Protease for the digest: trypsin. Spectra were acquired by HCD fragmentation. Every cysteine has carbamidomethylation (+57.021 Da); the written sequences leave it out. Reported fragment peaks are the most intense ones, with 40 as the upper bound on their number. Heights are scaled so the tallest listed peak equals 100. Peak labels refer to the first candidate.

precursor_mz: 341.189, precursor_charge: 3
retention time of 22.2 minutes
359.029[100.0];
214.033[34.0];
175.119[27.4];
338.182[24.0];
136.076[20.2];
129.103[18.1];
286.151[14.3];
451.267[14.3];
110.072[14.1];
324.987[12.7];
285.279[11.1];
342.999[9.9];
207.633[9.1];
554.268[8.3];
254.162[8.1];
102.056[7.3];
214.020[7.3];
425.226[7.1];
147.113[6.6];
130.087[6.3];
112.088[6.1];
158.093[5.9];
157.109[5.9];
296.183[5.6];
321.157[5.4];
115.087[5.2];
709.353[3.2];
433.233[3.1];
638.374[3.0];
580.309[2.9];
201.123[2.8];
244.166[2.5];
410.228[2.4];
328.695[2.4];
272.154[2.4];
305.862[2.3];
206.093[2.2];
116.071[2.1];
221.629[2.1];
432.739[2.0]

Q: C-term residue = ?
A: R, that is, arginine.

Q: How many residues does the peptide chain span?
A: Number of residues: 7.

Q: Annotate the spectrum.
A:
imm E: 102.056
imm R-NH3: 112.088
imm Y: 136.076
b2²⁺: 157.109
y1-NH3: 158.093
y1: 175.119
b3²⁺: 221.629
b4²⁺: 286.151
b2-NH3: 296.183
y2-NH3: 321.157
y2: 338.182
b3-NH3: 425.226
y6²⁺: 433.233
y3: 451.267
b4-NH3: 554.268
y4: 580.309
y5: 709.353

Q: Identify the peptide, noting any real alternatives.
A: RREELYR
ID confidence: 0.99
Could also be: none found

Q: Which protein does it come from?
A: Nuclear receptor coactivator 5 (NCOA5, Q9HCD5, Homo sapiens), residues 176 to 182.